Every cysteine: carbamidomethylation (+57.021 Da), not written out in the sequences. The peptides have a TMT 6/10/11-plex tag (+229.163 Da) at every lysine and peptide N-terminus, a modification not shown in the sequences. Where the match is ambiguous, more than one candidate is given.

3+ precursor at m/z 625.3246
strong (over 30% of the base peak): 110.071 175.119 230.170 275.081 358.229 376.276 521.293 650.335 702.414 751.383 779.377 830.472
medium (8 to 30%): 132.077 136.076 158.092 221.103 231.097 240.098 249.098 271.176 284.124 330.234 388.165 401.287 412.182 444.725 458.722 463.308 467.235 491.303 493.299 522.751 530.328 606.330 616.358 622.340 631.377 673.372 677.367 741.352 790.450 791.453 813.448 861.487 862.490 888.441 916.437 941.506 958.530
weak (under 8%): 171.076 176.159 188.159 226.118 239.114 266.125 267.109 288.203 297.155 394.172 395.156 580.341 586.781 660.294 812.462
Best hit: QYEEHQQATELLR (confidence 0.99)
Calculated monoisotopic mass: 1872.9533 Da | Error: -0.7 ppm | Neutral mass: 1872.952 Da
Ions assigned: imm(H) (110.071); imm(Y) (136.076); y_1-NH3 (158.092); y_1 (175.119); intact tag (230.170); TE internal (231.097); EH-CO internal (239.114); EH-H2O internal (249.098); HQ internal (266.125); EH internal (267.109); y_2-NH3 (271.176); y_2 (288.203); a_1 (330.234); b_1 (358.229); y_3 (401.287); b_5 2+ (458.722); a_2 (493.299); b_2 (521.293); b_6 2+ (522.751); y_4 (530.328); b_7 2+ (586.781); a_3 (622.340); y_5 (631.377); b_3 (650.335); y_6 (702.414); a_4 (751.383); b_4 (779.377); y_7-H2O (812.462); y_7-NH3 (813.448); y_7 (830.472); a_5 (888.441); b_5 (916.437); y_8-NH3 (941.506); y_8 (958.530)

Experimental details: organism=Sus scrofa domesticus. The digestion used trypsin. These are HCD spectra acquired on Orbitrap Fusion Lumos.